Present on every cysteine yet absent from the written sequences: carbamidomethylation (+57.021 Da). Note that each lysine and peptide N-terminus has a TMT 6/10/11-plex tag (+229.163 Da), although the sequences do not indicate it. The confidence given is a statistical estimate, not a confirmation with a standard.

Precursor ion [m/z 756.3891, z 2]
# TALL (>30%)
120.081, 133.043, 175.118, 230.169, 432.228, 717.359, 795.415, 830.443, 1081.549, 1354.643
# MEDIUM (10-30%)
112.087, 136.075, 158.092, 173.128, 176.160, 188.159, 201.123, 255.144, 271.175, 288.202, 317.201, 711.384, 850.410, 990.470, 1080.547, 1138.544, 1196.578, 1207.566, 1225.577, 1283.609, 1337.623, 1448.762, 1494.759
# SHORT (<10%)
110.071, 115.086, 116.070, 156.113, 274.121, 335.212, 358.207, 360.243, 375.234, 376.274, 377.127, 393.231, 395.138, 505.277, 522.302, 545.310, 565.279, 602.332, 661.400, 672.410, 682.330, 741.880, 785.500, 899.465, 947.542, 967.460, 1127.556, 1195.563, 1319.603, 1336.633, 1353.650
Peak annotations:
- 175.118: y1 +R
- 288.202: y2 +L
- 375.234: y3 +S
- 522.302: y4 +F
- 682.330: y5 +C
- 795.415: y6 +I
- 967.460: y8 +GD
- 1080.547: y9 +L
- 1195.563: y10 +D
- 317.201: b1 +S
- 432.228: b2 +D
- 545.310: b3 +L
- 602.332: b4 +G
- 717.359: b5 +D
- 830.443: b6 +I
- 990.470: b7 +C
- 158.092: y1-NH3
- 271.175: y2-NH3
- 358.207: y3-NH3
- 505.277: y4-NH3
- 173.128: int. SL-CO
- 201.123: int. SL
- 274.121: int. IC
- 377.127: int. CFS-H2O
- 395.138: int. CFS
- 112.087: imm(R-NH3)
- 120.081: imm(F)
- 133.043: imm(C(cam))
- 230.169: intact tag
Call: SDLGDICFSLR
Conf.: almost certain
Mods: only the fixed ones | Chemical formula: C62[13C]4H107N16[15N]O21S | Mass error: -1.1 ppm | Backbone bonds with an ion: 10 of 10 | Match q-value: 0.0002 | Protein's organism: Nematostella vectensis | Order not fixed by the main ion series: none

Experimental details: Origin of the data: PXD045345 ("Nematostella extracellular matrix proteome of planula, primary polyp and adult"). The analysed material came from Nematostella vectensis. Experimental condition: material: decellularized mesoglea (extracellular matrix). Digest: trypsin. Acquired on Q Exactive.